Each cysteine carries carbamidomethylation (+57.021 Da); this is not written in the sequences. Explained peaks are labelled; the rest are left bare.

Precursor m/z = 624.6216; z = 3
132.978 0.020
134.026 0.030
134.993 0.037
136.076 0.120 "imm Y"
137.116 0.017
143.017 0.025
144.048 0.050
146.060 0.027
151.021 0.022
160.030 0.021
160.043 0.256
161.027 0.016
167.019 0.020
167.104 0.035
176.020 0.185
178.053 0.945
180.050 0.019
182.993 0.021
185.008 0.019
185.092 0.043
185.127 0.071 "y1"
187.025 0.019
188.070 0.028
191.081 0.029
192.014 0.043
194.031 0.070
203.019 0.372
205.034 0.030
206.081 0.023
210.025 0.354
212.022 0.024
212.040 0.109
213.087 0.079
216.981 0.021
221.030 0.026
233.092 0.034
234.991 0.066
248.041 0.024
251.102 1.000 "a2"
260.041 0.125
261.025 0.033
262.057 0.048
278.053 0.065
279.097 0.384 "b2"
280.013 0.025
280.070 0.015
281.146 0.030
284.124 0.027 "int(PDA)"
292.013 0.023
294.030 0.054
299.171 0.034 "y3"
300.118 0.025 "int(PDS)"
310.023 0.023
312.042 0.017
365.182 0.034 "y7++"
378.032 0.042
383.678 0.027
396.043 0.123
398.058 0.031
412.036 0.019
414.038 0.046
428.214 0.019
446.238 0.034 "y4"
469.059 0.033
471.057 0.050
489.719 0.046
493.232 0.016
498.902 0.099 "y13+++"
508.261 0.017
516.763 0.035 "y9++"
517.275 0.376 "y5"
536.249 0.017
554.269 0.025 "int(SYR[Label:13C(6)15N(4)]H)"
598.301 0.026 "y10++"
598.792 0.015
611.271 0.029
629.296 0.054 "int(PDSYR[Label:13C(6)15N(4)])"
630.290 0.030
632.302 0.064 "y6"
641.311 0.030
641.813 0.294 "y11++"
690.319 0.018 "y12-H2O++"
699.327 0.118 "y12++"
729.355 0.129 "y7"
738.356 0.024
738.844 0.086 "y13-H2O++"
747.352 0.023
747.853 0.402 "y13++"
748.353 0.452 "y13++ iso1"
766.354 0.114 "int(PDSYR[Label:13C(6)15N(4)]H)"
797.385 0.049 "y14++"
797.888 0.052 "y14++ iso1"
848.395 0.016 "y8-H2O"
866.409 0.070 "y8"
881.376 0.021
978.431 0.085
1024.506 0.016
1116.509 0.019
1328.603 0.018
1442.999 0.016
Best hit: DYVPDSYR[Label:13C(6)15N(4)]HPDAFGGR[Label:13C(6)15N(4)] (0.99)
Modifications: a heavy SILAC label on R8 and a heavy SILAC label on R16 | Error: -3.8 ppm | Bond coverage: 13 of 15 | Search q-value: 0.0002 | Protein match: Protein PRRC2B (PRRC2B, Q5JSZ5) | Neutral mass: 1870.843 Da

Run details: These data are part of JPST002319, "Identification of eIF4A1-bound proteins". Sample: Homo sapiens. SILAC labelling (light naive, heavy SBP-eIF4A1); streptavidin pulldown from lysates; pulldowns pooled; LC-MS/MS on Q Exactive. Recorded for this sample: strain: HEK293; material: cells; extract: streptavidin pulldown; silac mix: light naive cells vs heavy SBP-tagged eIF4A1-expressing cells. Digested with trypsin. Mass spectrometer used: Q Exactive.